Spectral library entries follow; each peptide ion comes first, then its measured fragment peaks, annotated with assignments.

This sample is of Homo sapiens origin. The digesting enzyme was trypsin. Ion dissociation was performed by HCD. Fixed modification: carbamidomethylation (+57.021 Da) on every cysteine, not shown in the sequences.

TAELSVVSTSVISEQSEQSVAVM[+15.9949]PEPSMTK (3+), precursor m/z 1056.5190
217.081 46 [internal SE]
227.102 36 [internal PE]
247.111 24 [internal VM[+15.9949]]
248.160 64 [y2]
266.135 41
302.134 215 [b3]
314.170 23 [internal AEL]
318.148 55 [internal AVM[+15.9949]]
327.129 37 [internal SEQ-H2O]
341.181 38
345.139 62 [internal SEQ]
357.176 44
379.199 22 [y3]
415.218 84 [b4]
466.230 52 [y4]
468.711 56 [y8^2]
470.224 160
484.239 67 [b5-H2O]
502.248 67 [b5]
555.313 38
563.285 495 [y5]
569.292 74
573.324 40 [a6]
583.308 244 [b6-H2O]
601.317 150 [b6]
682.374 147 [b7-H2O]
689.271 61
700.387 141 [b7]
751.395 36
753.374 59
755.431 37
769.406 55 [b8-H2O]
787.416 55 [b8]
789.379 999 [y7]
802.348 37
852.445 42
870.456 96 [b9-H2O]
872.415 69 [y8-CH4SO]
936.414 613 [y8]
939.475 61
946.408 22
957.486 48 [b10-H2O]
970.444 22
971.490 68 [y9-CH4SO]
988.453 48
1035.482 274 [y9]
1038.538 53
1042.527 124 [y10-CH4SO]
1048.483 23
1106.519 549 [y10]
1169.638 39 [b12-H2O]
1176.535 62
1187.647 55 [b12]
1205.588 155 [y11]
1228.618 37 [y12-CH4SO]
1245.556 22
1292.623 166 [y12]
1344.631 58
1362.636 38
1403.656 37 [y13-NH3]
1420.682 70 [y13]
1550.720 41
1636.746 75 [y15]
1980.885 41 [y18]
Confidence: 99%

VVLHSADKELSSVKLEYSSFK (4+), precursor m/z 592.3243
110.072 359 [imm H]
120.081 362 [imm F]
129.103 839 [y1-H2O]
130.087 175 [y1-NH3]
136.076 113 [imm Y]
147.114 213 [y1]
166.062 96
171.150 999 [a2]
185.166 49
197.129 85
199.145 497 [b2]
215.140 100 [internal EL-CO]
223.156 91 [internal LH-CO]
225.100 37 [internal HS]
234.124 98
243.135 80 [internal EL]
251.152 369 [internal LH]
294.182 102 [y2]
338.183 46 [internal LHS]
350.219 41 [internal VLH]
381.216 97 [y3]
411.165 43 [internal HSAD]
468.245 114 [y4]
490.263 95 [b9^2]
501.270 158 [y8^2]
514.520 44 [y18^4]
514.767 90 [y18^4 13C]
536.315 44 [b5]
542.788 156 [y19^4]
543.036 130 [y19^4 13C]
567.803 117
568.057 111
594.319 100 [y10^2]
631.311 229 [y5]
634.333 41
637.839 295 [y11^2]
639.997 111 [y17^3]
640.335 181 [y17^3 13C]
644.341 39
674.012 38
679.685 135
685.687 292 [y18^3]
686.022 531 [y18^3 13C]
694.378 202 [y12^2]
694.881 204 [y12^2 13C]
712.038 75
717.377 77
722.387 102 [b7]
723.384 475 [y19^3]
756.406 214 [y20^3]
758.896 115 [y13^2]
760.351 265 [y6]
763.374 37
777.488 109
823.443 74
850.487 48 [b8]
873.438 407 [y7]
880.956 36
881.447 45
894.474 40
959.502 226 [y17^2]
960.000 322 [y17^2 13C]
1001.533 245 [y8]
1274.666 39 [y11]
Confidence: 99%

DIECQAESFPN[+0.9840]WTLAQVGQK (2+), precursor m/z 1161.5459
175.120 49
201.124 102 [a2]
210.025 68
212.538 18
229.119 109 [b2]
272.070 53 [internal EC-H2O]
289.096 147 [internal CQ]
290.081 46 [internal EC]
332.193 186 [y3]
358.162 98 [b3]
360.134 56 [internal CQA]
400.130 83 [internal ECQ-H2O]
418.140 56 [internal ECQ]
431.263 129 [y4]
471.169 59
489.178 99 [internal ECQA]
518.193 44 [b4]
535.220 34
542.295 47 [y5-NH3]
555.248 17
559.321 120 [y5]
574.250 18
613.302 42 [internal PN[+0.9840]WTL]
618.222 20
630.357 174 [y6]
646.246 62 [b5]
684.332 36 [internal PN[+0.9840]WTLA]
717.286 125 [b6]
743.452 81 [y7]
812.395 70
844.492 120 [y8]
846.329 65 [b7]
911.464 75
915.354 44 [b8-H2O]
933.364 95 [b8]
952.465 36
980.530 101
1008.475 33
1030.574 150 [y9]
1032.524 36
1062.435 38 [b9-H2O]
1067.578 247
1080.432 18 [b9]
1096.545 38
1127.554 19
1145.588 46 [y10]
1152.565 19
1154.610 35
1220.613 17
1221.607 19
1224.648 19 [y11-H2O]
1225.624 38 [y11-NH3]
1242.651 999 [y11]
1387.722 36
1389.721 237 [y12]
1458.738 19 [y13-H2O]
1459.738 32 [y13-NH3]
1476.751 306 [y13]
1587.779 42 [y14-H2O]
1605.797 157 [y14]
1676.827 145 [y15]
1714.915 18
1787.874 33 [y16-NH3]
1804.868 32
Confidence: 90%

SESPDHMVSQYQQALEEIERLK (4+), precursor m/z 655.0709
101.071 273 [imm Q]
102.055 110 [imm E]
110.072 107 [imm H]
120.081 136
126.055 242
129.102 109 [y1-H2O]
130.086 96 [y1-NH3]
136.076 515 [imm Y]
147.113 147 [y1]
154.050 322
171.076 284
173.129 535
189.087 999 [a2]
199.071 79 [b2-H2O]
201.123 241
216.098 104 [internal SQ]
217.082 778 [b2]
243.135 47 [internal LE]
292.129 138 [internal QY]
304.114 124 [b3]
416.298 49 [y3]
515.300 49 [y8^2]
545.340 112 [y4]
550.817 96 [y9^2]
568.219 100
605.840 98 [y10-H2O^2]
606.836 47
614.846 87 [y10^2]
615.349 112 [y10^2 13C]
658.427 174 [y5]
667.283 136 [internal PDHMVS]
669.869 82 [y11-H2O^2]
670.373 210
670.866 83
678.877 127 [y11^2]
686.798 127
692.407 94
701.360 92 [y17^3]
760.417 149 [y12^2]
760.914 203 [y12^2 13C]
772.051 109 [y19^3]
772.389 198 [y19^3 13C]
787.475 288 [y6]
788.457 94
795.380 92
795.729 146
801.067 515 [y20^3]
807.474 69
838.404 86
867.958 189 [y14^2]
882.371 118
883.363 94 [b8]
916.509 483 [y7]
917.499 326 [y15^2]
917.987 136
938.507 171
983.011 47 [y16^2]
1009.536 152
1029.595 294 [y8]
1045.433 94
1100.637 219 [y9]
1110.588 377
1111.578 95
1228.689 156 [y10]
Confidence: 99%